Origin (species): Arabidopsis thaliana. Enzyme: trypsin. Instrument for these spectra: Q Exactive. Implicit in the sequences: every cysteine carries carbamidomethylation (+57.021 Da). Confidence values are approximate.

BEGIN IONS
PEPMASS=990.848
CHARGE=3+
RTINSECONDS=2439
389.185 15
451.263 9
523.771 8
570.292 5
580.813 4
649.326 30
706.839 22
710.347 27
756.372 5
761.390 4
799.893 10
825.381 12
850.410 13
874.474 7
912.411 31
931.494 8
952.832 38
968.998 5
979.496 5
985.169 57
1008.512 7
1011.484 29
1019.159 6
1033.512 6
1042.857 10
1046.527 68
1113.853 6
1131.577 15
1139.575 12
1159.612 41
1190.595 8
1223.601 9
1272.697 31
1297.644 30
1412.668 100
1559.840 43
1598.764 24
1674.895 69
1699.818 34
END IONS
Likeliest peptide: DGYGRLVLGDIITSVNGTKVSN[+0.9840]GSDLYR [high, 98%]
Formula: C128H208N36O45 | Matched intensity: 53% | Protein match: Protease Do-like 1, chloroplastic (DEGP1, O22609) | Location: 377-404 | Taxon: Arabidopsis thaliana | Neutral mass: 2969.522 Da
Fragment assignments: {"y3+": 451.263, "b10++": 523.771, "y10++": 570.292, "y12++": 649.326, "y6+": 710.347, "b7+": 761.390, "y7+": 825.381, "b8+": 874.474, "y8+": 912.411, "b9+": 931.494, "parent-NH3+++": 985.169, "y9+": 1011.484, "b10+": 1046.527, "y10+": 1139.575, "b11+": 1159.612, "y11-NH3+": 1223.601, "b12+": 1272.697, "y12+": 1297.644, "b15+": 1559.840}